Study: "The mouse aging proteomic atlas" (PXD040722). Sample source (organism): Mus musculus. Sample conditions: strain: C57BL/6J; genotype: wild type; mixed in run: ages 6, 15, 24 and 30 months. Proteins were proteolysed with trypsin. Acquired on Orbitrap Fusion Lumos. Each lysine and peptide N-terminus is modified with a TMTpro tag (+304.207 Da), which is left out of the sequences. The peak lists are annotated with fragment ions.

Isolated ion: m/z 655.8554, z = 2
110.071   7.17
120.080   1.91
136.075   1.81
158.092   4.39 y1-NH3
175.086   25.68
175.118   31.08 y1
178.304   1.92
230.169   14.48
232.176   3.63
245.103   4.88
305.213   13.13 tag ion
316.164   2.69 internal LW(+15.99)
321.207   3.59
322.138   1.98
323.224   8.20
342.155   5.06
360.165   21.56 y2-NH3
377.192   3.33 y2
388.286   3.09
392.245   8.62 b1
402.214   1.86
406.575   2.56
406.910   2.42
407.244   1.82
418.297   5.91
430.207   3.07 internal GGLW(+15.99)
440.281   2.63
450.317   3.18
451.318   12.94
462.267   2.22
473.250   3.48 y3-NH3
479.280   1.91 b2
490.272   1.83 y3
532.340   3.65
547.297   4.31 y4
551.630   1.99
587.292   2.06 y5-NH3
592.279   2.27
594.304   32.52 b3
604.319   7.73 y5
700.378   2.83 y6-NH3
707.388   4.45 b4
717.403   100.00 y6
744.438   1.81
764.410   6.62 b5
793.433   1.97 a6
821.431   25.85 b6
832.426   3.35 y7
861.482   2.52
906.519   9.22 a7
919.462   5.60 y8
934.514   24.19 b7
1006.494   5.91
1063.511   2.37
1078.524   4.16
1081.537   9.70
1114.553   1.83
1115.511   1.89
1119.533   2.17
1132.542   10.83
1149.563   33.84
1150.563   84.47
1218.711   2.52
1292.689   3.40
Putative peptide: SSDLGGLW(+15.99)R, 0.90
Monoisotopic mass: 1309.6951 Da
Precursor mass error: +0.9 ppm
Explained intensity: 53%
Bonds covered: 8 of 8
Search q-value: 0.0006
Species: Mus musculus
Order not fixed by the main ion series: none